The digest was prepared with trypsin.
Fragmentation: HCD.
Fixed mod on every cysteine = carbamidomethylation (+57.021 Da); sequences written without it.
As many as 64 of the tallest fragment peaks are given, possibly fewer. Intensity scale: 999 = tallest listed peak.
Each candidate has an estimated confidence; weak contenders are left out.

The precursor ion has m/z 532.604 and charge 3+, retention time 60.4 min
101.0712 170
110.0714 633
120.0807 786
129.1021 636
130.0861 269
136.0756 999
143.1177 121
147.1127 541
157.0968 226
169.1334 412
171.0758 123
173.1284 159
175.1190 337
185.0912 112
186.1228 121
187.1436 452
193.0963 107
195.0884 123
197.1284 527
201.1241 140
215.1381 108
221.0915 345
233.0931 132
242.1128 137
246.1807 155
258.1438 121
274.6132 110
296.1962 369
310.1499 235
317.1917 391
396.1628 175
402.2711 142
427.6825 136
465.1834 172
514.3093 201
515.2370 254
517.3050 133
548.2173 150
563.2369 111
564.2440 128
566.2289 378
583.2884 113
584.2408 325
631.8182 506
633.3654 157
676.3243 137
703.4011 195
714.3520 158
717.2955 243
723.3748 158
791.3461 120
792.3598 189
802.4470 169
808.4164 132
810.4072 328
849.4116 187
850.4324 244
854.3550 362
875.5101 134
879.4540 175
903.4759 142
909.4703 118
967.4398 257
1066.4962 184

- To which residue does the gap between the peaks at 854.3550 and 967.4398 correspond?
  For a gap of 113.0848, the match is leucine or isoleucine (L/I), with residue mass 113.0841.

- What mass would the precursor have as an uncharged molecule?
  1594.790 Da [(m/z − 1.00728) × 3].

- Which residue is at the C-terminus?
  Lysine, written K.

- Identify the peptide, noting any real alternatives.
  YGIPVVLHSDHCAK
Conf.: very high

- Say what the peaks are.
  {"Y immonium": 136.0756, "y1-18": 129.1021, "H immonium": 110.0714, "y1": 147.1127, "y11(2+)": 631.8182, "PVV internal": 296.1962, "y7": 854.3550, "b2": 221.0915, "y1-17": 130.0861, "y8": 967.4398, "y4": 515.2370, "y6": 717.2955, "y9": 1066.4962, "y2-17": 201.1241, "y7(2+)": 427.6825, "y10(2+)": 583.2884, "a2": 193.0963}

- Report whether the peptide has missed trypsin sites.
  No missed cleavages.

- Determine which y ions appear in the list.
  y1, y4, y6, y7, y8, y9, y10 and y11.

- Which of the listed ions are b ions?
  b2.

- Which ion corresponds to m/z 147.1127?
  The peak at m/z 147.1127 is y1: the last residue (K), charge 1+.